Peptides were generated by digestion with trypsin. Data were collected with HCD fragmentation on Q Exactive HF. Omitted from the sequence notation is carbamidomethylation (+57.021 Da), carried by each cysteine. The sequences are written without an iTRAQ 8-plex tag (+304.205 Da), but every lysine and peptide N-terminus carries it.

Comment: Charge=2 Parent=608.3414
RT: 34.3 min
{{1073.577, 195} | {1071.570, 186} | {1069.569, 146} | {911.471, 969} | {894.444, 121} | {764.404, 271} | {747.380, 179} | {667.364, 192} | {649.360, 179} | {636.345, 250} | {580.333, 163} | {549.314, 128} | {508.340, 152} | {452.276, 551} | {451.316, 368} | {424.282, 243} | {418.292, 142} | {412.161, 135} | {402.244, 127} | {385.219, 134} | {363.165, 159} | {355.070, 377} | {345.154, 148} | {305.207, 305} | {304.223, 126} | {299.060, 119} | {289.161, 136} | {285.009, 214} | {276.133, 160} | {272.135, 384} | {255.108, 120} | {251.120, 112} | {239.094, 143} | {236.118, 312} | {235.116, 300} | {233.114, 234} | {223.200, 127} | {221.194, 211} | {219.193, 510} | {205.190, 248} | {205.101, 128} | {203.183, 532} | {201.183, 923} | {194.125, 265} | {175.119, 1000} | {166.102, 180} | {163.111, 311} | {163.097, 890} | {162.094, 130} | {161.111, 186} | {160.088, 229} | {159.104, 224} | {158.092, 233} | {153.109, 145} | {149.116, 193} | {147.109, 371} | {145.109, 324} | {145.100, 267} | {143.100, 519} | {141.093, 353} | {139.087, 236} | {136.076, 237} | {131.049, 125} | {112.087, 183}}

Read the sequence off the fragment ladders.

Given a precursor m/z of 608.3414 and a charge of 2+, the neutral mass equals 1214.668 Da.

y series, read from the C-terminus, starting from water plus a proton (19.018):
y1 175.119: +156.101 = R
y2 289.161: +114.042 = N
y3 402.244: +113.083 = L/I
y4 549.314: +147.070 = F
y5 636.345: +87.031 = S
y6 764.404: +128.059 = Q
From the last y ion up to MH+: 451.27 = F with the terminal +304.21

b series, N-terminal residue first, counted from a proton (1.007):
b1 452.276: +451.269 = F with the terminal +304.21
b2 580.333: +128.057 = Q
b3 667.364: +87.031 = S

The matched peptide is FQSFLNR, calculated mass 1214.671 Da. Telling L from I takes more than these masses.

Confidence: near certain
Peak annotations:
  175.119 y1
  452.276 b1
  272.135 y2-NH3
  764.404 y6
  636.345 y5
  424.282 a1
  158.092 y1-NH3
  667.364 b3
  112.087 immonium R-NH3
  649.360 b3-H2O
  747.380 y6-NH3
  580.333 b2
  363.165 int QSF
  345.154 int QSF-H2O
  289.161 y2
  385.219 y3-NH3
  549.314 y4
  402.244 y3